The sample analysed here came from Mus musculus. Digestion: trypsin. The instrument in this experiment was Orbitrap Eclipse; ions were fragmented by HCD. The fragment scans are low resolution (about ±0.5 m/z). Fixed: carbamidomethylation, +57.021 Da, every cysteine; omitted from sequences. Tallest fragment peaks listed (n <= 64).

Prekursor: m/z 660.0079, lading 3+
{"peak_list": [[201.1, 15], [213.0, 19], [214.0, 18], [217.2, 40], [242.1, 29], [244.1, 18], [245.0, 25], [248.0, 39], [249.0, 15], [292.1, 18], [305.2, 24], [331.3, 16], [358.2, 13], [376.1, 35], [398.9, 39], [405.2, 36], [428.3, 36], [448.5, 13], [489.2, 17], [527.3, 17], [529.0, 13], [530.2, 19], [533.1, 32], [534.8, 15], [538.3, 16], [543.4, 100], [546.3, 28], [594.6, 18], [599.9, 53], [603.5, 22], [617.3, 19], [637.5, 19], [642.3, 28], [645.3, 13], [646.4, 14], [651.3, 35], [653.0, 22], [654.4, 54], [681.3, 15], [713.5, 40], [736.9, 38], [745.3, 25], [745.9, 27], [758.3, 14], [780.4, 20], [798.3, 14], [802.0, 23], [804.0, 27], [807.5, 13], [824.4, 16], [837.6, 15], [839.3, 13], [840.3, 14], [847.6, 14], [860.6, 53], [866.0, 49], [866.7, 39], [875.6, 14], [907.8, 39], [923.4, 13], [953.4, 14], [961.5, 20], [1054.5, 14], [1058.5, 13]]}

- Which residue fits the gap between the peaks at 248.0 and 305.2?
  Observed 57.2, residue mass 57.0, matched to glycine (G).

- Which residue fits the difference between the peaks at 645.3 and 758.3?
  Taking the difference yields 113.0, in agreement with leucine or isoleucine (L/I), residue mass 113.1.

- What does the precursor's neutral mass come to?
  1977.002 Da, found by subtracting 1.00728 from the m/z and multiplying the difference by 3.

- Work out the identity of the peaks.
  530.2: y4 | 645.3: y5 | 758.3: y6 | 543.4: y9++ | 599.9: y10++ | 681.3: y11++ | 745.3: y12++ | 802.0: y13++ | 837.6: y14++ | 866.0: y15++ | 248.0: b2 | 305.2: b3 | 376.1: b4 | 489.2: b5 | 617.3: b6 | 780.4: b7 | 546.3: b10++ | 358.2: b4-H2O | 654.4: parent-H2O+++

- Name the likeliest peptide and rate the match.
  SCGAIQYIPTELDQVRK
Conf.: 99%

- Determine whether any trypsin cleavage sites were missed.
  1 skipped, after R16.